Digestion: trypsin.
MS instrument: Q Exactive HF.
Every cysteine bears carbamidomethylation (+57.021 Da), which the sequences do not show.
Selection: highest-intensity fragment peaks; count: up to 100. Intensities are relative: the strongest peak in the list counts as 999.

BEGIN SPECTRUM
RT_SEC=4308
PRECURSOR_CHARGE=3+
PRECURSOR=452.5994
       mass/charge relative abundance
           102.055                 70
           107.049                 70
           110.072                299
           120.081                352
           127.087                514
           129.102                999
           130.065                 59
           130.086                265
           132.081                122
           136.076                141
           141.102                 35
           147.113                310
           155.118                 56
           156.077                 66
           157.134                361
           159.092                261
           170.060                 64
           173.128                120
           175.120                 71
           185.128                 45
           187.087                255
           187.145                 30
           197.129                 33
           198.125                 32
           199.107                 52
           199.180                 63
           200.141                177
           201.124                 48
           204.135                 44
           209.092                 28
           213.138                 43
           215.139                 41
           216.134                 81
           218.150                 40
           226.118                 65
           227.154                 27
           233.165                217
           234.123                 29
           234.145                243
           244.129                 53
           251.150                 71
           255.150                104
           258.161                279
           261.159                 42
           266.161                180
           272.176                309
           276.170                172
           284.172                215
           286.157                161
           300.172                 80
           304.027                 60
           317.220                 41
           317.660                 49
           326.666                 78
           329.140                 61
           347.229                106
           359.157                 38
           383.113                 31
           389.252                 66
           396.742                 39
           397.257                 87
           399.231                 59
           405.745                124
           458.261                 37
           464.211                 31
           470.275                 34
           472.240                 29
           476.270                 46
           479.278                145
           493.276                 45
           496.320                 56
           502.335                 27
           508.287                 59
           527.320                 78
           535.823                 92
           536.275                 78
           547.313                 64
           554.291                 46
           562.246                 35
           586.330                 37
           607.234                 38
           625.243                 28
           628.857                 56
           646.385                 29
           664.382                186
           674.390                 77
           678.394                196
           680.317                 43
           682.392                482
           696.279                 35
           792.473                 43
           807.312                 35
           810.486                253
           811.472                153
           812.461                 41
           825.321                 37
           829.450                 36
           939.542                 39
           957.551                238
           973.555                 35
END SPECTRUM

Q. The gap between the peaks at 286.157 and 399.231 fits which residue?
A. The gap equals 113.074 and corresponds to leucine or isoleucine (L/I), which has a residue mass of 113.084.

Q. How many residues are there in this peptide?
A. 11 residues in total.

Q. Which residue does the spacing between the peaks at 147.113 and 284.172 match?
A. Spacing 137.059 -> histidine (H), residue mass 137.059.

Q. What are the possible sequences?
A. VWIFKGEVLHK (confidence 0.99)

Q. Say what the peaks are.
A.
102.055: Imm-E
110.072: Imm-H
120.081: Imm-F
129.102: y1-H2O
130.086: y1-NH3
147.113: y1
159.092: Imm-W
258.161: a2
266.161: y2-H2O
284.172: y2
286.157: b2
389.252: internal-IFK
396.742: y7-H2O++
397.257: y3
399.231: b3
405.745: y7++
470.275: y8-H2O++
479.278: y8++
496.320: y4
535.823: y9++
628.857: y10++
664.382: y6-H2O
674.390: b5
678.394: prec++
682.392: y6
792.473: y7-H2O
810.486: y7
939.542: y8-H2O
957.551: y8